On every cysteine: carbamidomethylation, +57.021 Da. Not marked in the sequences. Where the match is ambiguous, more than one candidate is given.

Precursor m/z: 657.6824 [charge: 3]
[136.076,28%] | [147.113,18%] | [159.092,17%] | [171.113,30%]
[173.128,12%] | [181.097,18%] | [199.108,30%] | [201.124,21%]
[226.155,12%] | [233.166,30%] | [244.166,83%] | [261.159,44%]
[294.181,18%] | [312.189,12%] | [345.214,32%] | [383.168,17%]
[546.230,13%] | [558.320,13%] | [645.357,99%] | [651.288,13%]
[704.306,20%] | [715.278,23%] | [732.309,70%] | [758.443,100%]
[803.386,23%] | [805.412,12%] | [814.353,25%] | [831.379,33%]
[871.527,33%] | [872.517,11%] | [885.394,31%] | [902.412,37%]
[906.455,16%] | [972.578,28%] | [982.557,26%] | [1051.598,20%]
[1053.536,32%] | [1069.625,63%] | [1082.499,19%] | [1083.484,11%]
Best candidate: YPNGNWVAPTIISNVTPK (prob. 0.99)
Modified residues: none; Formula: C91H139N23O26; Explained intensity: 79%; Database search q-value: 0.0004; Stretches of unproven order: Y1-N5, N14-V15
Interpreted peaks: {"147.11": "y1 +K", "244.17": "y2 +P", "345.21": "y3 +T", "558.32": "y5 +NV", "645.36": "y6 +S", "758.44": "y7 +I", "871.53": "y8 +I", "972.58": "y9 +T", "1069.63": "y10 +P", "546.23": "b5", "732.31": "b6 +W", "831.38": "b7 +V", "902.41": "b8 +A", "226.16": "y2-H2O", "715.28": "b6-NH3", "814.35": "b7-NH3", "885.39": "b8-NH3", "1082.50": "b10-H2O", "1083.48": "b10-NH3", "803.39": "a7", "171.11": "VA internal", "173.13": "IS-CO internal", "181.10": "PT-H2O internal", "199.11": "PT internal", "201.12": "IS internal", "383.17": "PNGN internal", "136.08": "Imm-Y", "159.09": "Imm-W"}

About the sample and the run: The material is from Verticillium dahliae JR2. The sample was digested using trypsin. Measured on Q Exactive HF. Peaks come from MaxQuant's processed lists, in which most multiply charged fragments are given as 1+.